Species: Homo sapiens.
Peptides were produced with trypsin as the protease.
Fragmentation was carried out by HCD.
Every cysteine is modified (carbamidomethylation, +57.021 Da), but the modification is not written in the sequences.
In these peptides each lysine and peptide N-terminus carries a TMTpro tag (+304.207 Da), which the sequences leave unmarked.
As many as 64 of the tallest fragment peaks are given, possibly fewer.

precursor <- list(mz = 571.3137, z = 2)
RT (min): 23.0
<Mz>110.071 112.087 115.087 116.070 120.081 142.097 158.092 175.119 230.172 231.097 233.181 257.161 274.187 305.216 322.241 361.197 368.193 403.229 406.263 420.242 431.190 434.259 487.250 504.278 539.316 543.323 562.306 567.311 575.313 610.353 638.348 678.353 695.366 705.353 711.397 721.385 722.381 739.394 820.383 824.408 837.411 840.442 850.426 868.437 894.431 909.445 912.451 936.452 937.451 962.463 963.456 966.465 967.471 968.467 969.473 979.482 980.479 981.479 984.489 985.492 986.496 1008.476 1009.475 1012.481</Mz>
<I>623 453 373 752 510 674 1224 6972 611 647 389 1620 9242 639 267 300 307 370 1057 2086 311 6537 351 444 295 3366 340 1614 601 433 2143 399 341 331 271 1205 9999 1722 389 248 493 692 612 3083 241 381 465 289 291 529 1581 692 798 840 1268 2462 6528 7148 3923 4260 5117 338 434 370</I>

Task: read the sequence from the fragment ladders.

The precursor at m/z 571.3137, charge 2+, has a neutral mass of 1140.613 Da.

The y ions, taken from the C-terminus, build up from water plus a proton (19.018):
y1 175.119: +156.101 = R
y2 274.187: +99.068 = V
y3 403.229: +129.042 = E
y4 504.278: +101.049 = T
y5 575.313: +71.035 = A
y6 722.381: +147.068 = F
Step from the final y ion to the whole peptide (MH+): 419.24 = D with the terminal +304.21

Beginning at a proton (1.007), read the b ions from the N-terminus:
b1 420.242: +419.235 = D with the terminal +304.21
b2 567.311: +147.069 = F
b3 638.348: +71.037 = A
b4 739.394: +101.046 = T
b5 868.437: +129.043 = E
Remainder from the last b ion to MH+ minus water: 255.17 = a gap, perhaps R + V

Answer: the peptide is DFATEVR, with calculated mass 1140.610 Da.

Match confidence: near certain, 99%
Assigned peaks: immonium R-NH3 at 112.087 | immonium F at 120.081 | y1-NH3 at 158.092 | y1 at 175.119 | int TE at 231.097 | y2-NH3 at 257.161 | y2 at 274.187 | intact tag at 305.216 | y3 at 403.229 | b1 at 420.242 | y4-NH3 at 487.250 | y4 at 504.278 | a2 at 539.316 | precursor-H2O++ at 562.306 | b2 at 567.311 | y5 at 575.313 | a3 at 610.353 | b3 at 638.348 | y6-NH3 at 705.353 | a4 at 711.397 | b4-H2O at 721.385 | y6 at 722.381 | b4 at 739.394 | a5 at 840.442 | b5-H2O at 850.426 | b5 at 868.437